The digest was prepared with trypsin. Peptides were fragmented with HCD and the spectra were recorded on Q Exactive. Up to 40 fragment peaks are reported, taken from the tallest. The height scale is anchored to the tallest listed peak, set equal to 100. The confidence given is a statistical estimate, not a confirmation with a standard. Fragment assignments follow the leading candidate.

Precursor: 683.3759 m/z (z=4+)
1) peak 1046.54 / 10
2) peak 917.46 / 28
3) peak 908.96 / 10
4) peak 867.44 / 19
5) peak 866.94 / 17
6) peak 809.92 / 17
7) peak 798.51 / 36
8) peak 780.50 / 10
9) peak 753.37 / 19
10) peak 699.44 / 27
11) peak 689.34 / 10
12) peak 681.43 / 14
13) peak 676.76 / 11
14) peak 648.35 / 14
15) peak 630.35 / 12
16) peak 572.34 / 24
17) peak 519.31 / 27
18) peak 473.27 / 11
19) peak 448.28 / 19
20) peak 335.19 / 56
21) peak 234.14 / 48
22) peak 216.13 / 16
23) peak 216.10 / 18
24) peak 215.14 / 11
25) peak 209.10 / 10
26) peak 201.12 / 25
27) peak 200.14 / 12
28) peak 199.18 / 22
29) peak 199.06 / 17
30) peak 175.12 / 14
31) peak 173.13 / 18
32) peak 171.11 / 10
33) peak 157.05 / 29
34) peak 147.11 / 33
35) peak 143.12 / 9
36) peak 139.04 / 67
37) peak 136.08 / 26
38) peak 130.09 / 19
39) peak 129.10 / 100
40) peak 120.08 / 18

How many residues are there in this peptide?
Peptide length = 25 residues.

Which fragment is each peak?
- 147.11: y(1) +K
- 234.14: y(2) +S
- 335.19: y(3) +T
- 448.28: y(4) +L
- 519.31: y(5) +A
- 689.34: y(12)^2
- 753.37: y(13)^2 +Q
- 809.92: y(14)^2 +L
- 866.94: y(15)^2 +N
- 917.46: y(16)^2 +T
- 699.44: b(7)
- 798.51: b(8) +V
- 129.10: y(1)-H2O
- 130.09: y(1)-NH3
- 216.13: y(2)-H2O
- 681.43: b(7)-H2O
- 780.50: b(8)-H2O
- 199.18: a(2)
- 143.12: int. GL-CO
- 171.11: int. GL
- 173.13: int. LS-CO
- 201.12: int. LS
- 215.14: int. LT
- 216.10: int. TN
- 867.44: y(15)^2 13C

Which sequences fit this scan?
ILKGLSSVVTNLQDRTDELEALTSK - near certain

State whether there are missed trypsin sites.
2, namely after K3 and R15.